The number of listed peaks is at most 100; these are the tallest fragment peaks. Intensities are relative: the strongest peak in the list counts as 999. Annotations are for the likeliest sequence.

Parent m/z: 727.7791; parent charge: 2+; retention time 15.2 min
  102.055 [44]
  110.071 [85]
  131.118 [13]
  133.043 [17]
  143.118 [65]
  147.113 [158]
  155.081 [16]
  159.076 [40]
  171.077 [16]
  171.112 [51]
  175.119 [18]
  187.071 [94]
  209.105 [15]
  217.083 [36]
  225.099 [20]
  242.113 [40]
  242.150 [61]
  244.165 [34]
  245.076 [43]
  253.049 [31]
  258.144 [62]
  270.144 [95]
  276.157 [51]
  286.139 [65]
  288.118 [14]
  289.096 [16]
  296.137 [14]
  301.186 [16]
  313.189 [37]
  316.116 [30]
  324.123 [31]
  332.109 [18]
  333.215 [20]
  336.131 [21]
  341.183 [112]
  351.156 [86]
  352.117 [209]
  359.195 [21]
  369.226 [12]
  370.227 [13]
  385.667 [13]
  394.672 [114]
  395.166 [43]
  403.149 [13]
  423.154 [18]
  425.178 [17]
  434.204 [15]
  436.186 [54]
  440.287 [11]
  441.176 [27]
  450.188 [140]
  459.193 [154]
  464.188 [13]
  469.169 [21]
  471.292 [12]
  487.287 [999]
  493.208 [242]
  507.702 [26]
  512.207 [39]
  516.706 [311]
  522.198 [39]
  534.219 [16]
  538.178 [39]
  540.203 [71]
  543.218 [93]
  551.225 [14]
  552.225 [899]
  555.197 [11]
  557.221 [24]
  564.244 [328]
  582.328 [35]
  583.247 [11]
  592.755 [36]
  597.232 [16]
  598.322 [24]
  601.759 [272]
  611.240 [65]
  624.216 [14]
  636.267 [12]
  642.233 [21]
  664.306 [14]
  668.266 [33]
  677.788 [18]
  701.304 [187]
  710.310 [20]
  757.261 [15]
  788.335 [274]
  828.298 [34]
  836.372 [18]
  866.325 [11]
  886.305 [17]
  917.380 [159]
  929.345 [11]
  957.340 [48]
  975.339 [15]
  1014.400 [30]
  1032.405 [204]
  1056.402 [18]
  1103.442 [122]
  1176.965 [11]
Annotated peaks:
102.055: imm. E
110.071: imm. H
133.043: imm. C(cam)
143.118: VA-28 internal
147.113: y1
159.076: AD-28 internal
171.112: VA internal
187.071: AD internal
209.105: HA internal
217.083: ES internal
225.099: SH internal
245.076: DE internal
253.049: b2
258.144: y2-18
276.157: y2
286.139: VAD internal
289.096: AGC[+57.0215] internal
296.137: SHA internal
316.116: ADE internal
324.123: a3
332.109: DES internal
351.156: y6^2+
352.117: b3
385.667: y7-18^2+
394.672: y7^2+
403.149: ADES internal
423.154: b4
425.178: ESHA internal
436.186: y3
450.188: y8-18^2+
459.193: y8^2+
469.169: DESH internal
493.208: y4
507.702: y9-18^2+
516.706: y9^2+
538.178: b5
543.218: y10-18^2+
552.225: y10^2+
564.244: y5
592.755: y11-18^2+
601.759: y11^2+
701.304: y6
788.335: y7
917.380: y8
1014.400: y9-18
1032.405: y9
1103.442: y10
Peptide matches:
1. TC[+47.9847]VADESHAGC[+57.0215]EK (confidence 90%)
Modifications: trioxidation on C2 and carbamidomethylation on C11 | Formula: C54H87N17O26S2 | Error: -0.9 ppm | From protein: Albumin (ALB, P02769) | Protein's organism: Bos taurus | Precursor neutral mass: 1453.544 Da

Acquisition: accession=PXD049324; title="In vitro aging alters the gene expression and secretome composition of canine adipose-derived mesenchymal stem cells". Species sampled: Canis lupus familiaris. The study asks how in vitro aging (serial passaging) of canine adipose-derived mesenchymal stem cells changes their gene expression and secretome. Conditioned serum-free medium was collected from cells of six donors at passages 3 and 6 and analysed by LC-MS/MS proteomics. Sample details: strain: adipose-derived mesenchymal stem cells; material: secretome (conditioned culture medium); health: healthy donor; medium: serum-free DMEM low glucose, 48 h; extract: TCA/deoxycholate protein precipitation, trypsin digest. Protein digestion was performed with trypsin. Measured on Q Exactive Plus.